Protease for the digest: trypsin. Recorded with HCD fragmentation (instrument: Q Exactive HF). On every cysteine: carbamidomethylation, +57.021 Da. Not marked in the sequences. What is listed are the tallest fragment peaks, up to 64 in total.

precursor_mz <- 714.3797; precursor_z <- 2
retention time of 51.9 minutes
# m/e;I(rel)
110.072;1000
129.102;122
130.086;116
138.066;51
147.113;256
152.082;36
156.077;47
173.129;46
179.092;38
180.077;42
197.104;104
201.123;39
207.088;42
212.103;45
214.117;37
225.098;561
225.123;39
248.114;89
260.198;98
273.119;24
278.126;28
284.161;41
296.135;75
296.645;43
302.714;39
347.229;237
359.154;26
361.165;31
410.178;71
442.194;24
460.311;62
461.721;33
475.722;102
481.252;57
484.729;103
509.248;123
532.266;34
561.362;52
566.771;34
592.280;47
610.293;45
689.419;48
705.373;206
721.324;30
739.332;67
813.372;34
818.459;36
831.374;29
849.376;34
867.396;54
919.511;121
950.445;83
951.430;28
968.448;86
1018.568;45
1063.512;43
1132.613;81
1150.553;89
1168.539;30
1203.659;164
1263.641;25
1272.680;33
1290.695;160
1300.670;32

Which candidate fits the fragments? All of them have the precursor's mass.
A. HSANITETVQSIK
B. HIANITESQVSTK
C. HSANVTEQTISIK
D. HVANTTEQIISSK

C fits best.

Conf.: high, 99%
Peak labels:
- 147.113: y1
- 260.198: y2
- 347.229: y3
- 460.311: y4
- 561.362: y5
- 689.419: y6
- 818.459: y7
- 919.511: y8
- 1018.568: y9
- 1132.613: y10
- 1203.659: y11
- 1290.695: y12
- 225.098: b2
- 296.135: b3
- 410.178: b4
- 509.248: b5
- 610.293: b6
- 739.332: b7
- 867.396: b8
- 968.448: b9
- 484.729: b9 2+
- 129.102: y1-H2O
- 130.086: y1-NH3
- 1272.680: y12-H2O
- 207.088: b2-H2O
- 278.126: b3-H2O
- 592.280: b6-H2O
- 296.645: b6-H2O 2+
- 721.324: b7-H2O
- 361.165: b7-H2O 2+
- 849.376: b8-H2O
- 950.445: b9-H2O
- 951.430: b9-NH3
- 475.722: b9-H2O 2+
- 1063.512: b10-H2O
- 532.266: b10-H2O 2+
- 1150.553: b11-H2O
- 1263.641: b12-H2O
- 197.104: a2
- 481.252: a5
- 705.373: precursor-H2O 2+
- 173.129: internal VT-CO
- 201.123: internal VT
- 214.117: internal NV
- 273.119: internal SAN
- 359.154: internal TEQ
- 110.072: imm H